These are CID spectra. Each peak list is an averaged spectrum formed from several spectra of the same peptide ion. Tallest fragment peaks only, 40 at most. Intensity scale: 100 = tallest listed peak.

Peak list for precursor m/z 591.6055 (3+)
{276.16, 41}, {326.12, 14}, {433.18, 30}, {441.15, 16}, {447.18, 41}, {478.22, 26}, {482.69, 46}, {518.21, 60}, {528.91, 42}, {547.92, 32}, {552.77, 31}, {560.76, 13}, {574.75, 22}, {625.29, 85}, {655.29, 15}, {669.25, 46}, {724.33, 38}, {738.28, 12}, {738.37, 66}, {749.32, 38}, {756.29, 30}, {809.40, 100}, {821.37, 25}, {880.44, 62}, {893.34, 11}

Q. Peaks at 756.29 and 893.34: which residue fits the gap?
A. It works out to 137.05, which fits histidine (H) (residue mass 137.06).

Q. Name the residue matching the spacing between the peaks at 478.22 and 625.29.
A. Here the gap is 147.07, a match for phenylalanine (F) with its residue mass of 147.07.

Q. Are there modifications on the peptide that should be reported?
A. The answer is no.

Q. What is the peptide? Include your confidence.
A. MGHDLDSHAAIFSDTR (99%)

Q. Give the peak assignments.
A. [(809.40, "y7"), (625.29, "y5"), (738.37, "y6"), (880.44, "y8"), (518.21, "b10^2"), (482.69, "b9^2"), (669.25, "b6"), (528.91, "y14^3"), (447.18, "b8^2"), (276.16, "y2"), (749.32, "b14^2"), (724.33, "y13^2"), (547.92, "y15^3"), (552.77, "y10^2"), (756.29, "b7"), (478.22, "y4"), (821.37, "y15^2"), (574.75, "b11^2"), (441.15, "b4"), (326.12, "b3"), (738.28, "b7-H2O"), (893.34, "b8")]